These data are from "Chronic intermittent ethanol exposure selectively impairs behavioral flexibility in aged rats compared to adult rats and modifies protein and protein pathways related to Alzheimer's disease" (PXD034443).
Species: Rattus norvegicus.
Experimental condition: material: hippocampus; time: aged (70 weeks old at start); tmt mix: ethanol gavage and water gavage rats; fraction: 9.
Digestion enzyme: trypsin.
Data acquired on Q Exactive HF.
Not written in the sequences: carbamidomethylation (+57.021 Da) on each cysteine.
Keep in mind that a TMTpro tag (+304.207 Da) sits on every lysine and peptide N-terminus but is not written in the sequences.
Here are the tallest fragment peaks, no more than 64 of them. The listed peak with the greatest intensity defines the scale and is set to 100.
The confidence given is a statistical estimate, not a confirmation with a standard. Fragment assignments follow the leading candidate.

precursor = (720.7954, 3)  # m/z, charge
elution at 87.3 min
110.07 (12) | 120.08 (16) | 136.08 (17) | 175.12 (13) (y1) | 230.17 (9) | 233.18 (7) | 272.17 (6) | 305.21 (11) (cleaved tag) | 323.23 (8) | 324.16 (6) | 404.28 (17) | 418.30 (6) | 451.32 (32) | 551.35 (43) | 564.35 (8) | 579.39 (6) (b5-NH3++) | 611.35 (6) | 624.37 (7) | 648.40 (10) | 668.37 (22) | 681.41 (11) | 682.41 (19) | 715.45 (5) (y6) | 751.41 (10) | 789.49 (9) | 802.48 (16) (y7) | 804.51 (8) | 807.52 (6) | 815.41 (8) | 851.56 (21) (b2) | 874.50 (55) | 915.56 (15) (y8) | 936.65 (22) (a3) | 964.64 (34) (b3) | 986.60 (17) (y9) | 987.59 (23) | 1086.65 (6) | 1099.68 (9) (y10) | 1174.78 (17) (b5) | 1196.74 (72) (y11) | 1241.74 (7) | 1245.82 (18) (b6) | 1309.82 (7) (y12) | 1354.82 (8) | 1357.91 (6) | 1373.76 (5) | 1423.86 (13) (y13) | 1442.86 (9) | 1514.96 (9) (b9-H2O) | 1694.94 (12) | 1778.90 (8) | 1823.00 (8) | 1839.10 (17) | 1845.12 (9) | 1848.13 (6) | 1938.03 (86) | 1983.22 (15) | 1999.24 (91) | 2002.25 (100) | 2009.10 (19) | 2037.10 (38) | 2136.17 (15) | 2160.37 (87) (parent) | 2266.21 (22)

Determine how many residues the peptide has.
It has 14 residues.

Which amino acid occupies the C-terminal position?
R (arginine).

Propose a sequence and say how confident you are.
KNLPLALSSLVQLR
Reliability: 99%

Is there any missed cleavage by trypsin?
1 left uncut: after K1.